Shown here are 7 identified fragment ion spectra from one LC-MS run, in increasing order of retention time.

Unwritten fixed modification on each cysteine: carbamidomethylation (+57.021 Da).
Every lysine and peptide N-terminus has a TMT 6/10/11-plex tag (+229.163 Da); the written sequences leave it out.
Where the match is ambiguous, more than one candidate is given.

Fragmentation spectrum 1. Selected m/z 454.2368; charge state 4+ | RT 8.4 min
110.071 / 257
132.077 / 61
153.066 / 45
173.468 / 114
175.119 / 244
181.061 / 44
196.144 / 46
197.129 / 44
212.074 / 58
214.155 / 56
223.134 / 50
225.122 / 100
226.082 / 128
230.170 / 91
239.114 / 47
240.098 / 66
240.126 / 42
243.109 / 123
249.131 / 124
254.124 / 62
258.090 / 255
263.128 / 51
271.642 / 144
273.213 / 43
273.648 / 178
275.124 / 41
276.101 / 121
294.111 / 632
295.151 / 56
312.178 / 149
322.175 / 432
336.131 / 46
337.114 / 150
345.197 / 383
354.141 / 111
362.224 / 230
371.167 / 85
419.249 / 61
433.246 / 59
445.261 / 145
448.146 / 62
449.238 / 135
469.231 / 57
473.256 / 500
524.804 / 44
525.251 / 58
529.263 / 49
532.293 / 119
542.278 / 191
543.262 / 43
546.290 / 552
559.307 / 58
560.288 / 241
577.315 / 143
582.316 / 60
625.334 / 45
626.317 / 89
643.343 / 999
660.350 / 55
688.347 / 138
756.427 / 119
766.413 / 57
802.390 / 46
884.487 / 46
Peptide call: DQSQNQQLPPHHR
Estimated confidence: 99%
Error: -0.1 ppm
Fragment assignments:
mz,ion
110.071,Imm-H
175.119,y1
225.122,y3²⁺
230.170,intact tag
243.109,int QN
273.648,y4²⁺
275.124,int HH
295.151,y2-NH3
312.178,y2
322.175,y5²⁺
345.197,b1
371.167,int QNQ
445.261,a2
449.238,y3
469.231,int PPHH
473.256,b2
529.263,y4-NH3
532.293,a3
542.278,b3-H2O
543.262,b3-NH3
546.290,y4
560.288,b3
626.317,y5-NH3
643.343,y5
660.350,a4
688.347,b4
756.427,y6
802.390,b5
884.487,y7

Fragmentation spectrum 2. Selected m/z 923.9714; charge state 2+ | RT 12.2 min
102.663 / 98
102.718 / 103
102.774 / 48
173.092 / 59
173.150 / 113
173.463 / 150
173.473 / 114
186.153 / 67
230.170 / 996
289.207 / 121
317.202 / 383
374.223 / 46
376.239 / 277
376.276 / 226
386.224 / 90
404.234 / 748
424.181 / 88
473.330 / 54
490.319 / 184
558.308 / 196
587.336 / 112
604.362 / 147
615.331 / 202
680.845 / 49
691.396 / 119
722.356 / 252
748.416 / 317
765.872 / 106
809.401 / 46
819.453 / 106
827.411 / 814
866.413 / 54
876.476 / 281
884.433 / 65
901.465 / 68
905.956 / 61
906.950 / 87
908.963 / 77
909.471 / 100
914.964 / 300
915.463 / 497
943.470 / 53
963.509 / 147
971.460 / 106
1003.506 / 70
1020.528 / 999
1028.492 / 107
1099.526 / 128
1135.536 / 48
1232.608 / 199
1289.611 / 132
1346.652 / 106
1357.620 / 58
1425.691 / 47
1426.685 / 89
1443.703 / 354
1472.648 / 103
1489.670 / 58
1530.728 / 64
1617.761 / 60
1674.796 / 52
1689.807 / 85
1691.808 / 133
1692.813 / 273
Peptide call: SSPGGPDGSGAGSNNK
Estimated confidence: 99%
Error: +3.2 ppm
Fragment assignments:
mz,ion
230.170,intact tag
289.207,a1
317.202,b1
376.239,a2
376.276,y1
386.224,b2-H2O
404.234,b2
424.181,int PGGPD
490.319,y2
558.308,b4
587.336,y3-NH3
604.362,y3
615.331,b5
691.396,y4
722.356,y14²⁺
748.416,y5
765.872,y15²⁺
809.401,b7-H2O
819.453,y6
827.411,b7
876.476,y7
884.433,b8
914.964,p-H2O²⁺
915.463,p-NH3²⁺
943.470,a9
963.509,y8
971.460,b9
1003.506,y9-NH3
1020.528,y9
1028.492,b10
1099.526,b11
1232.608,y11
1346.652,y13
1357.620,b14
1425.691,y14-H2O
1426.685,y14-NH3
1443.703,y14
1530.728,y15

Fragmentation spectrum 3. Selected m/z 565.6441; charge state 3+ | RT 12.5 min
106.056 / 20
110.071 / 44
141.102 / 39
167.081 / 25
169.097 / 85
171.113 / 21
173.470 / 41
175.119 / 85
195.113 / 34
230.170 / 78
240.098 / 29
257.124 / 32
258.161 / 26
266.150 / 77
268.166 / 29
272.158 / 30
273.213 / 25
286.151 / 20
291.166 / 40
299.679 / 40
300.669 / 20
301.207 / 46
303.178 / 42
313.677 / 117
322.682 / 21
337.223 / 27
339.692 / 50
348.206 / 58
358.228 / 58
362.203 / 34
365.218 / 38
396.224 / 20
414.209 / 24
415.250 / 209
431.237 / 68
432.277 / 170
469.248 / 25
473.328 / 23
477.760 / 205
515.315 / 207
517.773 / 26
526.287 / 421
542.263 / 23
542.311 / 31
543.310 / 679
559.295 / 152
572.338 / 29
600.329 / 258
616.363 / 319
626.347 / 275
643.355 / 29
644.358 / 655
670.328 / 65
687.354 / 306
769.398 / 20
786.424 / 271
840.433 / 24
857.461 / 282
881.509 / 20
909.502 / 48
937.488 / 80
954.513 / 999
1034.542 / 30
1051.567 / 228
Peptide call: AGGQTPPAVQQQQR
Estimated confidence: 99%
Error: +2.5 ppm
Fragment assignments:
mz,ion
141.102,int PA-CO
169.097,int PA
171.113,int AV
175.119,y1
195.113,int PP
230.170,intact tag
257.124,int QQ
266.150,int PPA
268.166,int PAV
273.213,a1
286.151,y2-NH3
301.207,b1
303.178,y2
358.228,b2
365.218,int PPAV
396.224,int PAVQ
414.209,y3-NH3
415.250,b3
431.237,y3
469.248,y8-NH3²⁺
477.760,y8²⁺
515.315,a4
517.773,y9-NH3²⁺
526.287,y9²⁺
543.310,b4
559.295,y4
616.363,a5
626.347,b5-H2O
644.358,b5
670.328,y5-NH3
687.354,y5
769.398,y6-NH3
786.424,y6
840.433,y7-NH3
857.461,y7
881.509,a8
909.502,b8
937.488,y8-NH3
954.513,y8
1034.542,y9-NH3
1051.567,y9

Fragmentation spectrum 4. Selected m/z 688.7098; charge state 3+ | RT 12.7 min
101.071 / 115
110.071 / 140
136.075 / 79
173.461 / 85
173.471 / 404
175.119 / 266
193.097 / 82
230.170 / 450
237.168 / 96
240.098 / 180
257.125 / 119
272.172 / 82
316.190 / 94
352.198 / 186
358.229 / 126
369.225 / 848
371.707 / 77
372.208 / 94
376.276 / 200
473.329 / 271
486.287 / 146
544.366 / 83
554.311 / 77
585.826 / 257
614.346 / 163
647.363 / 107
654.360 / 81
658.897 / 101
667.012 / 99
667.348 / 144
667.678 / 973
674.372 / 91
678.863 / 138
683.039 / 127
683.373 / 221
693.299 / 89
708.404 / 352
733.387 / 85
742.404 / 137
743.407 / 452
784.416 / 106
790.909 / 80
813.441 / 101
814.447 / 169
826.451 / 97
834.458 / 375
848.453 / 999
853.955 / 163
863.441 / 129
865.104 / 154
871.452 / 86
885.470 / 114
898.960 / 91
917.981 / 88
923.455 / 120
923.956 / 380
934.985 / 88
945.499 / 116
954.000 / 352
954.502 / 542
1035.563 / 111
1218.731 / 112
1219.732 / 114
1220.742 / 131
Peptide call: QQQQAQASTRPIEPPR
Estimated confidence: 99%
Error: +0.0 ppm
Fragment assignments:
mz,ion
101.071,Imm-Q
175.119,y1
230.170,intact tag
272.172,y2
352.198,y3-NH3
358.229,b1
369.225,y3
486.287,b2
614.346,b3
678.863,b10²⁺
683.039,p-NH3³⁺
683.373,p-NH3³⁺ M+1
708.404,y6
742.404,b4
813.441,b5
848.453,b13²⁺
853.955,y15²⁺
945.499,b15²⁺
1035.563,y9-NH3

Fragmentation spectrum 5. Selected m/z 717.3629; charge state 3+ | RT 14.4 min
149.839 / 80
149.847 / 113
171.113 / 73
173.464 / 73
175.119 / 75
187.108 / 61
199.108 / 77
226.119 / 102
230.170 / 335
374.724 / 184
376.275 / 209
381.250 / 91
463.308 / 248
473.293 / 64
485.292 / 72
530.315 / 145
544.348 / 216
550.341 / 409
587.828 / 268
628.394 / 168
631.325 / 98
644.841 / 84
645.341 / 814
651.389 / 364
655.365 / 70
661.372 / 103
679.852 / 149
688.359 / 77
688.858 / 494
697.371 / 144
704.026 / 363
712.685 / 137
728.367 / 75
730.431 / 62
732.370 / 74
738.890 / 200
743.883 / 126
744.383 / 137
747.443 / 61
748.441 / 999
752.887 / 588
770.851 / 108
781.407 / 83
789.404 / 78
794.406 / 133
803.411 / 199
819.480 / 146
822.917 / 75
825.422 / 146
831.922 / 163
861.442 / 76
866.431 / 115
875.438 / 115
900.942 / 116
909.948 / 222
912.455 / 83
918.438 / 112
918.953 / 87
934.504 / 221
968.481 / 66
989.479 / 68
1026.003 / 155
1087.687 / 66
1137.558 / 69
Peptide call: TPGPESQSPQSPPSGPTNR
Estimated confidence: 90%
Error: +3.1 ppm
Fragment assignments:
mz,ion
175.119,y1
230.170,intact tag
485.292,b3
728.367,y7
825.422,y8
912.455,y9
1137.558,y11

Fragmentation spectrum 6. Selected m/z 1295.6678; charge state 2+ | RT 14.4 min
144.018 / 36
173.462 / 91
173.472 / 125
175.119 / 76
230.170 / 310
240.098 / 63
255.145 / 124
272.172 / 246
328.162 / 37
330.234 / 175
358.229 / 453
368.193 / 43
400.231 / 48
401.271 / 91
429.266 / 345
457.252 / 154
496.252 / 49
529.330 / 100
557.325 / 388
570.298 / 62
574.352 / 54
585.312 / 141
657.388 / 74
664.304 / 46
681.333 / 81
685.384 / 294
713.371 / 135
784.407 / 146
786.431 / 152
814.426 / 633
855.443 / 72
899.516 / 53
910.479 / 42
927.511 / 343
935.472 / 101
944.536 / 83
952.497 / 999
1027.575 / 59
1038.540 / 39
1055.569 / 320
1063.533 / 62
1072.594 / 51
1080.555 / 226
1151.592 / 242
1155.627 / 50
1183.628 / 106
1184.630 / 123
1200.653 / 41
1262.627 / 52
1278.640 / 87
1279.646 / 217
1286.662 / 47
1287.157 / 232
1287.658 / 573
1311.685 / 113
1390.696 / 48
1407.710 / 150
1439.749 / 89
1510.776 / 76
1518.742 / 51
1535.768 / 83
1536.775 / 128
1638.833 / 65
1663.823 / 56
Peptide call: QAQQELQQQQAQPAAQQGQPR
Estimated confidence: 99%
Error: -0.0 ppm
Fragment assignments:
mz,ion
175.119,y1
230.170,intact tag
255.145,y2-NH3
272.172,y2
328.162,int AQQ
330.234,a1
358.229,b1
368.193,int AQPA
400.231,y3
401.271,a2
429.266,b2
457.252,y4
496.252,int PAAQQ
529.330,a3
557.325,b3
585.312,y5
657.388,a4
685.384,b4
713.371,y6
784.407,y7
786.431,a5
814.426,b5
855.443,y8
899.516,a6
910.479,b6-NH3
927.511,b6
935.472,y9-NH3
952.497,y9
1027.575,a7
1038.540,b7-NH3
1055.569,b7
1063.533,y10-NH3
1080.555,y10
1151.592,y11
1155.627,a8
1183.628,b8
1184.630,b8 M+1
1262.627,y12-NH3
1279.646,y12
1286.662,p-H2O²⁺
1287.157,p-NH3²⁺
1287.658,p-NH3²⁺ M+1
1311.685,b9
1407.710,y13
1439.749,b10
1510.776,b11
1518.742,y14-NH3
1535.768,y14
1536.775,y14 M+1
1638.833,b12
1663.823,y15

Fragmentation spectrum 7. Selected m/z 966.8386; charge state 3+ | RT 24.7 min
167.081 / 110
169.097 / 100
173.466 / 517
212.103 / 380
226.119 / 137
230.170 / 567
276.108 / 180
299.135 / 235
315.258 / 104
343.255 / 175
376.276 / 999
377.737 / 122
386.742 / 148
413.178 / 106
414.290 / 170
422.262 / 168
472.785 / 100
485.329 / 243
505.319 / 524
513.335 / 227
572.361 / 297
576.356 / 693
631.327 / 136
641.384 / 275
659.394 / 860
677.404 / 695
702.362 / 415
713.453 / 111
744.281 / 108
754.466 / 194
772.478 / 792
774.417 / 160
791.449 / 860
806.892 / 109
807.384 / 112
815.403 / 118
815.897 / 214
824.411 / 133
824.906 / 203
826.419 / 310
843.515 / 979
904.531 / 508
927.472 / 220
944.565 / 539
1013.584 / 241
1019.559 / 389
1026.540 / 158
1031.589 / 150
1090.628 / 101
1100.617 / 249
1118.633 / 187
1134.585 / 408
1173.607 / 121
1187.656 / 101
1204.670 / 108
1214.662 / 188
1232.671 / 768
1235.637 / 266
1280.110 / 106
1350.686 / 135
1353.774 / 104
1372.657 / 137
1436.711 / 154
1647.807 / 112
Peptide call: ESGQAPQVFQEDPNAGTSLTVHK
Estimated confidence: 90%
Error: +0.5 ppm
Fragment assignments:
mz,ion
230.170,intact tag
376.276,y1
513.335,y2
631.327,b4
702.362,b5
713.453,y4
927.472,b7
1026.540,b8
1134.585,y19²⁺
1173.607,b9
1353.774,y11

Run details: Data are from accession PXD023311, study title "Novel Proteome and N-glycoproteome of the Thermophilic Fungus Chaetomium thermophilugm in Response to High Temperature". The sample is from Thermochaetoides thermophila. Experimental condition: strain: CGMCC 3.17990; material: mycelium; medium: CCM medium; time: 3 days growth; temperature: 30, 50 and 55 °C mixed in one TMT set; fraction: 4. Peptides were generated by digestion with trypsin. The instrument in this experiment was Q Exactive Plus; ions were fragmented by HCD.